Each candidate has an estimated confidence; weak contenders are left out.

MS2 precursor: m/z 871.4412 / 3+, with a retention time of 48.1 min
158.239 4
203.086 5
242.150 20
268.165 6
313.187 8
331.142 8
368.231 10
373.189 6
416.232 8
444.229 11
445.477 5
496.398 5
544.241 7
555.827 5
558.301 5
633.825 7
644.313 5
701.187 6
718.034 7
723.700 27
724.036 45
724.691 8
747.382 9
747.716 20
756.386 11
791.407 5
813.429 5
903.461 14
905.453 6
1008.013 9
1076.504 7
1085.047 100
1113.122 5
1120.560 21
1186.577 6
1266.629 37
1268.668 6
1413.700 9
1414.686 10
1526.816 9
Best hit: GIAMAPGPYEVLFPGLAHTVDDVDK
P(correct): 0.90
Mods: none
Elemental formula: C119H182N28O36S
Bonds covered: 7 of 24
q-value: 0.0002
Source protein: Glutamate-1-semialdehyde 2,1-aminomutase (hemL, A0A0D8FXG7)
Position in protein: 389-413
Organism: Ferrimicrobium acidiphilum
Residues whose order the peaks leave open: G1-A3, P6-G7, P8-E10, V11-L12, P14-K25
Peak annotations:
158.239 4 [none]
203.086 5 [int AM]
242.150 20 [b3]
268.165 6 [int PGL]
313.187 8 [none]
331.142 8 [none]
368.231 10 [none]
373.189 6 [b4]
416.232 8 [a5]
444.229 11 [b5]
445.477 5 [none]
496.398 5 [none]
544.241 7 [int PGPYE]
555.827 5 [none]
558.301 5 [none]
633.825 7 [y12++]
644.313 5 [none]
701.187 6 [none]
718.034 7 [none]
723.700 27 [none]
724.036 45 [none]
724.691 8 [none]
747.382 9 [none]
747.716 20 [none]
756.386 11 [none]
791.407 5 [none]
813.429 5 [y15++]
903.461 14 [none]
905.453 6 [none]
1008.013 9 [y18++]
1076.504 7 [none]
1085.047 100 [y20++]
1113.122 5 [none]
1120.560 21 [y21++]
1186.577 6 [none]
1266.629 37 [y12]
1268.668 6 [none]
1413.700 9 [y13]
1414.686 10 [none]
1526.816 9 [none]

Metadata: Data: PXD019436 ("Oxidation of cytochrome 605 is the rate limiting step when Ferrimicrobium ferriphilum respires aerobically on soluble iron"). Biological source: Ferrimicrobium acidiphilum DSM 19497. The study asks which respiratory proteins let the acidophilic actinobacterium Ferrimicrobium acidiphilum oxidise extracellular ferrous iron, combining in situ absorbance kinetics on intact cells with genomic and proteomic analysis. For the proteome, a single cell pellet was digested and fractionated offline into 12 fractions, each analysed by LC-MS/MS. The digest was prepared with trypsin. Instrument = Orbitrap Fusion; fragmentation = HCD.